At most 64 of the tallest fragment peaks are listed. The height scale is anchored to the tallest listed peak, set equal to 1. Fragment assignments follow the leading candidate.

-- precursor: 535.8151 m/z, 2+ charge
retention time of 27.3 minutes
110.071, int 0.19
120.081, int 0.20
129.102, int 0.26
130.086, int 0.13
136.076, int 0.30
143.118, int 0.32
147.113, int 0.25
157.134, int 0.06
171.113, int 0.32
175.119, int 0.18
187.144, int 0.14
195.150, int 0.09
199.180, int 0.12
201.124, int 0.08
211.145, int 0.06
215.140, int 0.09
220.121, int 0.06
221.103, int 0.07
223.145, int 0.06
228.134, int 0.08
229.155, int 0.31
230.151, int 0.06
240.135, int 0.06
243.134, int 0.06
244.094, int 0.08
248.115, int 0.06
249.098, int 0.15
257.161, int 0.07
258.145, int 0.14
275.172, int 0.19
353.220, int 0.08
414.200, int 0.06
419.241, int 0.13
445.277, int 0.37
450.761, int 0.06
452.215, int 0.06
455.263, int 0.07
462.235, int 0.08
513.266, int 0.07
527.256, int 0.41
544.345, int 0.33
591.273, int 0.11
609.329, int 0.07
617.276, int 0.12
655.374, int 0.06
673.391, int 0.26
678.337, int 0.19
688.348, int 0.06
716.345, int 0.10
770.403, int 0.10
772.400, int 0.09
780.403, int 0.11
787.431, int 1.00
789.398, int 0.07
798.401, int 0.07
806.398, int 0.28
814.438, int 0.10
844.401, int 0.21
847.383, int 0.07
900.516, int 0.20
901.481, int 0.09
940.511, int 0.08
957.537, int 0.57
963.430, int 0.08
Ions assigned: 147.113 [y1] | 275.172 [y2] | 445.277 [y4] | 544.345 [y5] | 673.391 [y6] | 787.431 [y7] | 900.516 [y8] | 450.761 [y8²⁺] | 957.537 [y9] | 171.113 [b2] | 129.102 [y1-H2O] | 130.086 [y1-NH3] | 257.161 [y2-H2O] | 258.145 [y2-NH3] | 655.374 [y6-H2O] | 770.403 [y7-NH3] | 940.511 [y9-NH3] | 609.329 [b6-NH3] | 143.118 [a2] | 228.134 [int(IN)] | 244.094 [int(NE)] | 414.200 [int(GINE)]
First choice: LGINEVGIQK
Chance of being right: 0.99
Runners-up: none in contention
Elemental formula: C47H83N13O15
Matched intensity: 50%
Backbone bonds with an ion: 8 of 9
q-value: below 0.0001
Precursor neutral mass: 1069.616 Da
Stretches of unproven order: G7-I8

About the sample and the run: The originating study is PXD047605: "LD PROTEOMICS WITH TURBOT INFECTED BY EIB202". The sample originates from Scophthalmus maximus. Sample conditions: material: liver lipid droplets; time: 48 hours post-injection; treatment: PBS injection (control). Proteolysis was carried out with trypsin. Instrument: Q Exactive HF (fragmentation by HCD).